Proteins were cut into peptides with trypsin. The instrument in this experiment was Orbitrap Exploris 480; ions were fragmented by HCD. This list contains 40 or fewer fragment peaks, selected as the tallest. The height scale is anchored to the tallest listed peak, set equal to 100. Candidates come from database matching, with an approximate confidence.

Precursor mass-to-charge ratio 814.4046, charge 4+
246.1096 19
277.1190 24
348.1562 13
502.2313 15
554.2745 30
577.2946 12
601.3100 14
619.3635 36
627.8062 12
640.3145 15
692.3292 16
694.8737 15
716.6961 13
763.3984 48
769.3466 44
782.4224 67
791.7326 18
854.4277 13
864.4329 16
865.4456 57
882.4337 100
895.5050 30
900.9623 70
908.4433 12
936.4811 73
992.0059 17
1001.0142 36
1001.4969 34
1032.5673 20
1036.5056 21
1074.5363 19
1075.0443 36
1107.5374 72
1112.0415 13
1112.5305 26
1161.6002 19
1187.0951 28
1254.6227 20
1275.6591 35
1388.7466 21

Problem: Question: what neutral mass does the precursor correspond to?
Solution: 3253.589 Da, from (m/z − 1.00728) × 4.

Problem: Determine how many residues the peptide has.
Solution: Number of residues: 30.

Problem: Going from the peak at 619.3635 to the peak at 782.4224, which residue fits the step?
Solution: The match is tyrosine (Y): gap 163.0589, residue mass 163.0633.

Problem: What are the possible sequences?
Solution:
  SGTIGSHELPGAFEAAGFHLNEHLYSMIIR: 99%

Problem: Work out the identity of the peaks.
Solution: b3 246.11, internal FE 277.12, internal AFE 348.16, internal PGAFE 502.23, b12²⁺ 554.27, y14³⁺ 577.29, y5 619.36, b13²⁺ 627.81, b7 640.31, b14²⁺ 692.33, y11²⁺ 694.87, y18³⁺ 716.70, y12²⁺ 763.40, b8 769.35, y6 782.42, y21³⁺ 791.73, b9-H2O 864.43, y14²⁺ 865.45, b9 882.43, y7 895.51, y15²⁺ 900.96, b26³⁺ 908.44, y16²⁺ 936.48, y17-H2O²⁺ 992.01, y17²⁺ 1001.01, y8 1032.57, b11 1036.51, y18²⁺ 1074.54, y18²⁺ M+1 1075.04, b12 1107.54, b22²⁺ 1112.04, y9 1161.60, y21²⁺ 1187.10, b13 1254.62, y10 1275.66, y11 1388.75

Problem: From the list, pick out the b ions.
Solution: b3, b7, b8, b9, b11, b12, b13, b14, b22 and b26.

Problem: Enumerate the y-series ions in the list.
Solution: y5, y6, y7, y8, y9, y10, y11, y12, y14, y15, y16, y17, y18 and y21.

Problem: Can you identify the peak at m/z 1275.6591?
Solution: The identity of the m/z 1275.6591 peak is y10: the last 10 residues (NEHLYSMIIR), charge 1+.